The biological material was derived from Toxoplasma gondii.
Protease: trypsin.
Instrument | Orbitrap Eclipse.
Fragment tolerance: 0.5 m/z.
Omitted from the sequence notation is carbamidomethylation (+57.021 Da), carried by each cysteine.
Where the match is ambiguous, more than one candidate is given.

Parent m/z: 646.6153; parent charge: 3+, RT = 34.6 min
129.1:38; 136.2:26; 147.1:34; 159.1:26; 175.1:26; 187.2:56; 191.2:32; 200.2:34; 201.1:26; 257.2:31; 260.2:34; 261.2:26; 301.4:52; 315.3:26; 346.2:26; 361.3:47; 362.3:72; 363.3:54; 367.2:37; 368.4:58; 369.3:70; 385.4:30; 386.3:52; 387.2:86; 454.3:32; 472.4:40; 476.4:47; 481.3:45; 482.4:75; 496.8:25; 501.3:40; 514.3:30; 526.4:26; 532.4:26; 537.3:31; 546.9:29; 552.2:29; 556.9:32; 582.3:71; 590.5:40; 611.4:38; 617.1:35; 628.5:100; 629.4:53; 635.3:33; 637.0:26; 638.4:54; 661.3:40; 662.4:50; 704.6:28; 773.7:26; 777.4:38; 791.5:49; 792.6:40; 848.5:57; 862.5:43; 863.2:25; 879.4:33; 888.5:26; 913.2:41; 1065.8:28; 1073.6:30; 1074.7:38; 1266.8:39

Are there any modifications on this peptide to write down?
None to report.

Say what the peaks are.
387.2	y3
369.3	y3-H2O
848.5	y7
187.2	a2
662.4	y5
862.5	y14++
913.2	y15++
1266.8	y11
777.4	y6
556.9	y9++
385.4	b6++
773.7	y13-H2O++
136.2	imm(Y)
175.1	y1

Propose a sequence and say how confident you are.
* LTCCHPGTYADDCIVR, probability 0.99

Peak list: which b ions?
b6.